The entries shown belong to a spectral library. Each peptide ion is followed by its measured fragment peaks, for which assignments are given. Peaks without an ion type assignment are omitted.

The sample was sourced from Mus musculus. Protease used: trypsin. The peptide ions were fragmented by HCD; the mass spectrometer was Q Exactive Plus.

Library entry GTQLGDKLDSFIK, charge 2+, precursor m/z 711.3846
101.0710;580 (immonium Q),120.0805;633 (immonium F),129.1018;999 (y1-H2O),130.0863;407 (y1-NH3),141.0656;336 (b2-H2O)
147.1126;862 (y1),159.0762;128 (b2),260.1965;205 (y2),269.1238;395 (b3-H2O),287.1352;178 (b3)
494.2949;128 (y4),1022.5438;631 (y9),1135.6316;200 (y10)
Probability: 99%